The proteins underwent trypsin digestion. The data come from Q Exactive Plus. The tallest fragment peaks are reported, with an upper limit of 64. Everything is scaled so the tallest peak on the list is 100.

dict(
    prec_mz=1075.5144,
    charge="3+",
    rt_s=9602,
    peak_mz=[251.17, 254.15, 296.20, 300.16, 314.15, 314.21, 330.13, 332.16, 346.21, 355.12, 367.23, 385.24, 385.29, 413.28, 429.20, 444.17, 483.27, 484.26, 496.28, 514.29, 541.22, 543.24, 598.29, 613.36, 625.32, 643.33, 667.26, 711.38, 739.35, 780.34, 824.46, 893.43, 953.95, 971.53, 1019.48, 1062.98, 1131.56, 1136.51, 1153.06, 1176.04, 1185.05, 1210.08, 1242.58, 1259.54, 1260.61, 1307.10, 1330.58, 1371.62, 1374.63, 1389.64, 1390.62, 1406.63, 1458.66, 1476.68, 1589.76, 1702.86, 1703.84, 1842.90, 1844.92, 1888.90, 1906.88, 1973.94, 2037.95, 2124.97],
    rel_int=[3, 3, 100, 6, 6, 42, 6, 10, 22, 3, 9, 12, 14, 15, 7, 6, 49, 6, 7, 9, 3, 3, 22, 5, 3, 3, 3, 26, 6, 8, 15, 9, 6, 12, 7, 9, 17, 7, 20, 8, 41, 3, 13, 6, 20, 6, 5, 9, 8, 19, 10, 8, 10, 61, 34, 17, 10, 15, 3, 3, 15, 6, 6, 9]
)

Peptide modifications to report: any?
Yes, it has oxidation on M14 and carbamidomethylation on C20.

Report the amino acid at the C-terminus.
It is lysine (K).

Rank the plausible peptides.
{"VTLVAEENPFSMGM[Oxidation]LLSEEC[Carbamidomethyl]FILDHGAAK": "firm, 99%"}

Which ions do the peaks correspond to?
296.20 = b3-H2O+; 1476.68 = y13+; 483.27 = y5+; 314.21 = b3+; 1185.05 = y21++; 1589.76 = y14+; 711.38 = y7+; 346.21 = y4+; 598.29 = y6+; 1260.61 = y11+; 1153.06 = y21-CH4SO++; 1389.64 = y12+; 1131.56 = y10+; 1702.86 = y15+; 1842.90 = y17-CH4SO+; 413.28 = b4+; 1906.88 = y17+; 824.46 = y8+; 1242.58 = y11-H2O+; 971.53 = y9+; 332.16 = PFS internal; 1458.66 = y13-H2O+; 2124.97 = y19+; 1371.62 = y12-H2O+; 1062.98 = y19++; 1406.63 = y25++; 1374.63 = y25-CH4SO++; 1176.04 = y21-H2O++; 429.20 = VAEE internal; 1136.51 = y20++; 1019.48 = y18++; 953.95 = y17++; 444.17 = AEEN internal; 314.15 = PFS-H2O internal; 2037.95 = y18+; 330.13 = AEE internal; 300.16 = VAE internal; 1973.94 = y18-CH4SO+; 613.36 = b6+; 1888.90 = y17-H2O+

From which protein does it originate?
Scinderin (Scin, Q60604), residues 263 to 291.

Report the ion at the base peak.
m/z 296.20: b3-H2O+, the first 3 residues (VTL), charge 1+ after loss of water.